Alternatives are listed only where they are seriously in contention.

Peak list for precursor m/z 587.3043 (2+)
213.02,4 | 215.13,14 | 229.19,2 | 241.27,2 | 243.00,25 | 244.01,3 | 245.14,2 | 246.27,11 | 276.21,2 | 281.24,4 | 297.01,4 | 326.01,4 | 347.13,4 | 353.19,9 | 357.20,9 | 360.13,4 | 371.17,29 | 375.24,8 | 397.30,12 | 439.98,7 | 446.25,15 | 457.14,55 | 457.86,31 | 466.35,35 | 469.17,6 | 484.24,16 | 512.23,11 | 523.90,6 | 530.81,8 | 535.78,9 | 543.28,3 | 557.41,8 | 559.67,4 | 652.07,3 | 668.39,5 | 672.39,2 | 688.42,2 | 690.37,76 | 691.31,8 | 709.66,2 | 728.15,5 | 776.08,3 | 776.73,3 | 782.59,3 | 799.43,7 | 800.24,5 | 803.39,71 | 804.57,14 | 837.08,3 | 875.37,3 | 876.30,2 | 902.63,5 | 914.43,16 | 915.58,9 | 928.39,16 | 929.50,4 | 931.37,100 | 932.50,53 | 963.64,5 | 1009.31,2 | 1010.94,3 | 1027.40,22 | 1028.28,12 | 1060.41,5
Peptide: LEQLN[+0.9840]EAEVK
Match confidence: 0.98
Modifications: deamidation on N5
Calculated mass: 1172.5925 Da
Matched intensity: 71%
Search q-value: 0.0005
From protein: Repressor Rok (rok, O34857)
Observed mass: 1172.594 Da
Residues whose order the peaks leave open: N5-E6
Ion assignments: y2+ (246.27) | y3+ (375.24) | y4+ (446.25) | y6+ (690.37) | y7+ (803.39) | y8+ (931.37) | y8++ (466.35) | y9+ (1060.41) | y9++ (530.81) | b2+ (243.00) | b3+ (371.17) | b4+ (484.24) | b7+ (799.43) | b8+ (928.39) | b9+ (1027.40) | y2-NH3+ (229.19) | y3-H2O+ (357.20) | y6-H2O+ (672.39) | y8-NH3+ (914.43) | b3-H2O+ (353.19) | a2+ (215.13) | y6+ isotope (691.31) | y7+ isotope (804.57) | y8-NH3+ isotope (915.58) | b8+ isotope (929.50) | y8+ isotope (932.50) | b9+ isotope (1028.28)

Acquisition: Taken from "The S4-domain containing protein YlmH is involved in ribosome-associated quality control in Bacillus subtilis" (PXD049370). The sample analysed here came from Bacillus subtilis subsp. subtilis str. 168. The sample: strain: 168; material: cells; medium: LB; extract: anti-FLAG affinity pull-down, in-gel tryptic digest. Digestion enzyme: trypsin. Tandem mass spectra were obtained on Q Exactive Plus. The fragment scans are low resolution (about ±0.5 m/z).